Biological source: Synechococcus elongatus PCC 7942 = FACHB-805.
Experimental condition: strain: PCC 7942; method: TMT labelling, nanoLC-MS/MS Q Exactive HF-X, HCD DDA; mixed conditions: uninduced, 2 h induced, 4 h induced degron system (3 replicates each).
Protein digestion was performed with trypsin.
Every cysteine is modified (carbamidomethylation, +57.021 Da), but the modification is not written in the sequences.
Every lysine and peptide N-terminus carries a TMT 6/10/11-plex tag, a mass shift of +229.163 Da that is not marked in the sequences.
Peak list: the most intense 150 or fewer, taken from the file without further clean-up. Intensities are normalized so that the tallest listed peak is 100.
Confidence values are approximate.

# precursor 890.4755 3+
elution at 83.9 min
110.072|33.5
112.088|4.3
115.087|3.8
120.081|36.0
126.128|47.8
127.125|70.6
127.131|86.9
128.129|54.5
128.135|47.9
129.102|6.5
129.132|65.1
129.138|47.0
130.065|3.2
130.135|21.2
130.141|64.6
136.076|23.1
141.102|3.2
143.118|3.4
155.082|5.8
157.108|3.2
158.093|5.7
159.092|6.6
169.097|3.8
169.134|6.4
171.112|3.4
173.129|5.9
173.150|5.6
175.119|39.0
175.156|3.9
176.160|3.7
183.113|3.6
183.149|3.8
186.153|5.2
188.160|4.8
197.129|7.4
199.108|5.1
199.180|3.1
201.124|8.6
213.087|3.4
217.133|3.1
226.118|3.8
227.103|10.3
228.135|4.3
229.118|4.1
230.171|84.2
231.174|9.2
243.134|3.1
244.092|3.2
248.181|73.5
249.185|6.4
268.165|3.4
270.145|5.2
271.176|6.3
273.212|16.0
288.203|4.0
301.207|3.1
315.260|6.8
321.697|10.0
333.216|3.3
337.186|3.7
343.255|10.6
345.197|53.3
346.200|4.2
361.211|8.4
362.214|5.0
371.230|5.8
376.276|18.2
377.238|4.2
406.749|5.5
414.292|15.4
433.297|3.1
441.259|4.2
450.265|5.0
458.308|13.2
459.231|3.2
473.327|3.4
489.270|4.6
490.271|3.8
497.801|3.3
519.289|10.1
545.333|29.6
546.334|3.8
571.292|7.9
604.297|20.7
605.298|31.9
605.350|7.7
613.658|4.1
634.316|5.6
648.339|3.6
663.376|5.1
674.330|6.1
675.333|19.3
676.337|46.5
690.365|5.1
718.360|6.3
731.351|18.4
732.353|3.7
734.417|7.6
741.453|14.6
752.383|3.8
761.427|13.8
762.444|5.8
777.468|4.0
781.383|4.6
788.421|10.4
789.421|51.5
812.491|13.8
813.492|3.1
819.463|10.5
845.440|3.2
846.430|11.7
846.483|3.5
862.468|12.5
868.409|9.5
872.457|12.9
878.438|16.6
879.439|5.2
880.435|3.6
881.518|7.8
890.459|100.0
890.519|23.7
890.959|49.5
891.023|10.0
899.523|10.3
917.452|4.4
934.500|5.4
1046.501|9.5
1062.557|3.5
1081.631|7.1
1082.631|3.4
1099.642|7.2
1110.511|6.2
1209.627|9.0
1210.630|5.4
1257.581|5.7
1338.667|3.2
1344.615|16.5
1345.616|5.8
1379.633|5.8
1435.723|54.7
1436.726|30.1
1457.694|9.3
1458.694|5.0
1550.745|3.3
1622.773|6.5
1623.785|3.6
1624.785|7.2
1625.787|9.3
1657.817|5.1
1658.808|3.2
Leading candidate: IAMPVASLSILSFNQHGPCLER
ID confidence: 98%
Molecular formula: C115[13C]4H194N31[15N]O33S2
Matched intensity: 46%
Precursor neutral mass: 2668.405 Da
Residues whose order the peaks leave open: P4-V5, N14-Q15, P18-E21
Assigned peaks: immonium H = 110.072, immonium R-NH3 = 112.088, immonium F = 120.081, reporter = 126.128, reporter = 127.125, reporter = 127.131, reporter = 128.129, reporter = 128.135, reporter = 129.132, reporter = 129.138, reporter = 130.135, reporter = 130.141, y1-H2O = 157.108, y1-NH3 = 158.093, y1 = 175.119, tag ion = 230.171, tag ion iso1 = 231.174, internal PVA = 268.165, a1 = 315.260, b1 = 343.255, internal VASL = 371.230, b2 = 414.292, b3 = 545.333, b3 iso1 = 546.334, y5 = 674.330, y6 = 731.351, y6 iso1 = 732.353, b5 = 741.453, b6 = 812.491, b6 iso1 = 813.492, y7 = 868.409, b7-H2O = 881.518, b7 = 899.523, b9-H2O = 1081.631, b9-H2O iso1 = 1082.631, b9 = 1099.642, y9 = 1110.511, y10 = 1257.581, y11 = 1344.615, y11 iso1 = 1345.616, y12 = 1457.694, y12 iso1 = 1458.694, y14 = 1657.817, y14 iso1 = 1658.808